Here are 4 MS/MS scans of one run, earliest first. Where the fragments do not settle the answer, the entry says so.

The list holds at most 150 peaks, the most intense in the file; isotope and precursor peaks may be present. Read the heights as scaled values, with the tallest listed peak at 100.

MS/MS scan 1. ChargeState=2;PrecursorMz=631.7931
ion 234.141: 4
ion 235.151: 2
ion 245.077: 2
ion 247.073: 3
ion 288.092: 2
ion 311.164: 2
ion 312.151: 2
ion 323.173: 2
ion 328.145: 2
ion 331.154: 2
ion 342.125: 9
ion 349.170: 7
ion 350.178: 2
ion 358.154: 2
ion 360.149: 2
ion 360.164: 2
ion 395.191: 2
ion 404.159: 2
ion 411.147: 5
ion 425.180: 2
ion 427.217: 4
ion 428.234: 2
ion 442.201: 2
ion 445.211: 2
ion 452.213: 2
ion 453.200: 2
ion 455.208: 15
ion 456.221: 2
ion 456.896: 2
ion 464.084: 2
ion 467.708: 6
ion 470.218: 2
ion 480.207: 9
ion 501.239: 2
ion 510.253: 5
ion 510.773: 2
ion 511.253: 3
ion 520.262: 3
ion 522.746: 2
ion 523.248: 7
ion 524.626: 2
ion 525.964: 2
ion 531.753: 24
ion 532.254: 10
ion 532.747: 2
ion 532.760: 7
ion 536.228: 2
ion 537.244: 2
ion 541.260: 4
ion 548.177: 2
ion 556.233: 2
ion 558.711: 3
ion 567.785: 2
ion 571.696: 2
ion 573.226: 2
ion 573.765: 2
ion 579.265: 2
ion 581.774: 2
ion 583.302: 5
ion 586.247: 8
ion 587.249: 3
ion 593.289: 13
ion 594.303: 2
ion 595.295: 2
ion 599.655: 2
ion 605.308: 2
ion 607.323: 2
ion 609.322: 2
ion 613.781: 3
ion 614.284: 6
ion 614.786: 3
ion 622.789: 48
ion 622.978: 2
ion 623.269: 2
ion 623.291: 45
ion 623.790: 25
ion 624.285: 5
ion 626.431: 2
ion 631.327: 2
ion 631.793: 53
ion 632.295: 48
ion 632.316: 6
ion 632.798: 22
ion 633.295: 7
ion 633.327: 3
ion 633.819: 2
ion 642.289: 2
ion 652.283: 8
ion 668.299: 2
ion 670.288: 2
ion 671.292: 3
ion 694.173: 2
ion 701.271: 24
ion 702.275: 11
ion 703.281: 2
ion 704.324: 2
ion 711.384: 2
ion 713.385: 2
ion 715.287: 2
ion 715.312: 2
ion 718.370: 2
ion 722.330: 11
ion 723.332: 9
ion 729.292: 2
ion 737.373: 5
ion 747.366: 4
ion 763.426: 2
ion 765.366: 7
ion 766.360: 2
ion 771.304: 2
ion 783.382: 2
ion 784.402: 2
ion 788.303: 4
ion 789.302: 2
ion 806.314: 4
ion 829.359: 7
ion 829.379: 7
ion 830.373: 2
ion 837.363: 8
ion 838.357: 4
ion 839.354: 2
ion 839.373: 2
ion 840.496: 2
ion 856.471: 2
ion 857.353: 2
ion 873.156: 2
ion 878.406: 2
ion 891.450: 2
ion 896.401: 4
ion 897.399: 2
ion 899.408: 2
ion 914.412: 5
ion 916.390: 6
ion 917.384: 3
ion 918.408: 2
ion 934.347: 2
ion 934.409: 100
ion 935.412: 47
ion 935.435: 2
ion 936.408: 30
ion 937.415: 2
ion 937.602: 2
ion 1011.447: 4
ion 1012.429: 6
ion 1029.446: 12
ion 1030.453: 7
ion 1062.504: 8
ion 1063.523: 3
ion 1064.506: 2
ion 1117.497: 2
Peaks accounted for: 234.141 y2; 349.170 y3; 480.207 y4; 593.289 y5; 722.330 y6; 837.363 y7; 934.409 y8; 467.708 y8^2+; 1062.504 y9; 531.753 y9^2+; 541.260 b5; 670.288 b6; 783.382 b7; 914.412 b8; 1029.446 b9; 331.154 y3-H2O; 704.324 y6-H2O; 916.390 y8-H2O; 522.746 y9-H2O^2+; 311.164 b3-H2O; 312.151 b3-NH3; 523.248 b5-H2O; 652.283 b6-H2O; 765.366 b7-H2O; 896.401 b8-H2O; 1011.447 b9-H2O; 1012.429 b9-NH3; 622.789 precursor-H2O^2+; 631.793 precursor^2+; 247.073 internal MD; 342.125 internal PDE; 455.208 internal PDEL; 470.218 internal KPDE; 586.247 internal PDELM; 701.271 internal PDELMD; 532.254 y9^2+ 13C; 532.760 y9^2+ 13C2; 587.249 internal PDELM 13C; 623.291 precursor-H2O^2+ 13C; 623.790 precursor-H2O^2+ 13C2; 632.295 precursor^2+ 13C; 632.798 precursor^2+ 13C2; 633.295 precursor^2+ 13C3; 702.275 internal PDELMD 13C; 703.281 internal PDELMD 13C2; 723.332 y6 13C; 897.399 b8-H2O 13C; 935.412 y8 13C; 936.408 y8 13C2; 937.415 y8 13C3; 1030.453 b9 13C
Putative IDs:
#1 EAKPDELMDSK	0.99

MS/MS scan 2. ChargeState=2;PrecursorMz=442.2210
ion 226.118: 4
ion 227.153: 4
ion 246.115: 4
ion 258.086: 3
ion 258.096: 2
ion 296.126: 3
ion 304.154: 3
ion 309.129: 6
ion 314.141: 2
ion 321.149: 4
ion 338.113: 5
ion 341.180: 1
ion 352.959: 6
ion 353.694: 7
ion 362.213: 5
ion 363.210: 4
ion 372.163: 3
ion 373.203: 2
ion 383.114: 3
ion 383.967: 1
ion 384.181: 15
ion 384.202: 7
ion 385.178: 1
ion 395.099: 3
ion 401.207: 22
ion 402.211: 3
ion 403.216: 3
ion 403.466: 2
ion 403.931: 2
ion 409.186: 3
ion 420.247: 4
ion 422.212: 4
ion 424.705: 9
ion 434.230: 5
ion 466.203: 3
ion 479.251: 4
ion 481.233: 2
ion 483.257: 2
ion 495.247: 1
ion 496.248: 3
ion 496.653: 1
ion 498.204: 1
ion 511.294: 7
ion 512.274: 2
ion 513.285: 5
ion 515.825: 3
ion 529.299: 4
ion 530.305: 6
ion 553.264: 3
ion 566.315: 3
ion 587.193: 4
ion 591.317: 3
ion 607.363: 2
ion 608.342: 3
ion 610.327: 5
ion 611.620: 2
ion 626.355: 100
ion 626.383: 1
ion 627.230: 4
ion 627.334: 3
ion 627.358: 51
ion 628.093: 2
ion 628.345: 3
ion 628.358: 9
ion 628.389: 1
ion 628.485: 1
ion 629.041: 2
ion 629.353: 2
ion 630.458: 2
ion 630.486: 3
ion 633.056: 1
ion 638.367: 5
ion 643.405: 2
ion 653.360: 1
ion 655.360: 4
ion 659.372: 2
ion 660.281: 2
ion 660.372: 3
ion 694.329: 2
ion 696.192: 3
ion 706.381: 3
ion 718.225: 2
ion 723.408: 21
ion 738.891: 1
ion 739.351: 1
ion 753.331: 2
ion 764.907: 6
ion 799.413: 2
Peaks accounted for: 529.299 y5; 626.355 y6; 723.408 y7; 362.213 y7^2+; 258.086 b2; 511.294 y5-H2O; 512.274 y5-NH3; 608.342 y6-H2O; 706.381 y7-NH3; 353.694 y7-NH3^2+
Putative IDs:
#1 C(+57.02)PPPGSLR	0.35

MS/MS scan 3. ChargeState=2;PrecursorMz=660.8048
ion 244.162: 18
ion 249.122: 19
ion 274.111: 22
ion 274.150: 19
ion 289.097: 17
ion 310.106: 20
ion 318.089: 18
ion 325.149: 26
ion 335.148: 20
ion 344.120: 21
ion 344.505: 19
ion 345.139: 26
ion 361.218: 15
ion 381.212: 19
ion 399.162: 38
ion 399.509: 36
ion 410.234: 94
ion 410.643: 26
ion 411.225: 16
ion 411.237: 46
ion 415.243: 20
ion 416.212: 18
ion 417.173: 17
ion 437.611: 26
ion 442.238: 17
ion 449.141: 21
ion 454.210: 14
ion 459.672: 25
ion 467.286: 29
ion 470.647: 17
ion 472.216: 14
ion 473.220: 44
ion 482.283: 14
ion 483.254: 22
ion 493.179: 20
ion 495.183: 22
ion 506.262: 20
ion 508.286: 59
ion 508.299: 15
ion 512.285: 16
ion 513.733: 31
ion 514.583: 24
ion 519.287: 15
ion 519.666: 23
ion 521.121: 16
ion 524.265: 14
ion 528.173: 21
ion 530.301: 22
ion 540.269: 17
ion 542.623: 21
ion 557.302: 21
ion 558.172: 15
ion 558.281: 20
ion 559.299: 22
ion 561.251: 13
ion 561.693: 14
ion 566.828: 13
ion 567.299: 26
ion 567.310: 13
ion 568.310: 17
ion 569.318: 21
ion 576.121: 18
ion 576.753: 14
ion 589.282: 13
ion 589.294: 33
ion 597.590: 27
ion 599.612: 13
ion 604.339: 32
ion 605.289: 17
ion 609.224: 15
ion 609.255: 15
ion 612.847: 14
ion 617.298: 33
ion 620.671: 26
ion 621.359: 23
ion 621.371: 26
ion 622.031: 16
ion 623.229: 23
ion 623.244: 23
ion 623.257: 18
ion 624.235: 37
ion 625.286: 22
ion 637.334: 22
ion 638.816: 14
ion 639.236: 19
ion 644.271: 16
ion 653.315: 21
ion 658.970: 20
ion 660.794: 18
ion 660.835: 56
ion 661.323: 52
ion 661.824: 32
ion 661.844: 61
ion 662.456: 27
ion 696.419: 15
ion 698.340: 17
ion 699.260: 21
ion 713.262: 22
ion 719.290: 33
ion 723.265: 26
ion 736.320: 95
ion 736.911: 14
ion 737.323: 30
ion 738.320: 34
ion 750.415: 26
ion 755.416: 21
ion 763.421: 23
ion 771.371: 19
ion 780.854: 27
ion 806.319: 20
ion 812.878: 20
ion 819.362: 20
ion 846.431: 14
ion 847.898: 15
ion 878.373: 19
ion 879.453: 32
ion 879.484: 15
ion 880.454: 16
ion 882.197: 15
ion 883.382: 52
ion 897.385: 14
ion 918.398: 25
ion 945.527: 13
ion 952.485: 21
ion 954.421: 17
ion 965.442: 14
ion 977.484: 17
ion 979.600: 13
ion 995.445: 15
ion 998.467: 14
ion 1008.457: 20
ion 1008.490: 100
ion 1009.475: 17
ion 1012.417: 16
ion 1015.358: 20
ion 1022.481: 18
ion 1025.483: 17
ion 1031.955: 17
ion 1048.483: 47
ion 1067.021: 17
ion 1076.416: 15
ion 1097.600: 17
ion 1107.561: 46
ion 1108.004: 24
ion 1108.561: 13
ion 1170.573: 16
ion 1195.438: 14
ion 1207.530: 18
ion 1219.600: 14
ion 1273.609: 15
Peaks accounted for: nothing assigned
Putative IDs: unassigned

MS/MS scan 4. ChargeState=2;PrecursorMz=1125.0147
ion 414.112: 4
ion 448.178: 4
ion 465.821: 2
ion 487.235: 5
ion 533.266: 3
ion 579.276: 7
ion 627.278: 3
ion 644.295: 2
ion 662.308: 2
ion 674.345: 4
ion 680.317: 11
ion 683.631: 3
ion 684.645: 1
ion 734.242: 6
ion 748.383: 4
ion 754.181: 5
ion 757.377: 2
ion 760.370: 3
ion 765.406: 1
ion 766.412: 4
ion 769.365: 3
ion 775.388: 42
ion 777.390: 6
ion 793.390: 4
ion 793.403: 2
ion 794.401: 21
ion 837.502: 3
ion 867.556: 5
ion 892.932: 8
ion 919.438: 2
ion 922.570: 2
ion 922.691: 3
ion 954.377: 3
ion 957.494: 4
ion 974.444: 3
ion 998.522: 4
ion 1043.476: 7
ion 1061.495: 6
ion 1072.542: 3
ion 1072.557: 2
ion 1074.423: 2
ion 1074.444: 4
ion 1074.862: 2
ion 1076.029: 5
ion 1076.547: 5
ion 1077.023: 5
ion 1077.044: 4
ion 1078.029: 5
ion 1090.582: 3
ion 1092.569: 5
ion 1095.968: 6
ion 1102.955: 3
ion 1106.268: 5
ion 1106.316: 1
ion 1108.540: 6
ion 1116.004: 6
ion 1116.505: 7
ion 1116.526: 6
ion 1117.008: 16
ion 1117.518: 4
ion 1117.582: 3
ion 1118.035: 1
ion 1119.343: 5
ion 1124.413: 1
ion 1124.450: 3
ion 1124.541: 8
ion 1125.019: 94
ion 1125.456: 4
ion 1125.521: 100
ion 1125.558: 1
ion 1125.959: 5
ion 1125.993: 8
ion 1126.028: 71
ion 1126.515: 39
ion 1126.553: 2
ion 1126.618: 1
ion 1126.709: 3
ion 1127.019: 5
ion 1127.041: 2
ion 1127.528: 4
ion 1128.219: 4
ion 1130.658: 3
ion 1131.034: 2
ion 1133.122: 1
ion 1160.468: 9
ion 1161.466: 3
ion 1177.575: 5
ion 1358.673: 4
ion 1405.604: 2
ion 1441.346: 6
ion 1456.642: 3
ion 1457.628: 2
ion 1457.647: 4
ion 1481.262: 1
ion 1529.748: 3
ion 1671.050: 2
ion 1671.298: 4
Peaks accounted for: nothing assigned
Putative IDs: unidentified

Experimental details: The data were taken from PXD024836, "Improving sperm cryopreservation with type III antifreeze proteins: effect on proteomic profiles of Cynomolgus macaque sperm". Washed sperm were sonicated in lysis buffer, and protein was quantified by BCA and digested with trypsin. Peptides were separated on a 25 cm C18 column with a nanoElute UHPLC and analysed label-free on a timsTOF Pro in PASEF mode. The sample: organism: Macaca fascicularis; material: sperm. The digesting enzyme was trypsin. Spectra were acquired on timsTOF Pro.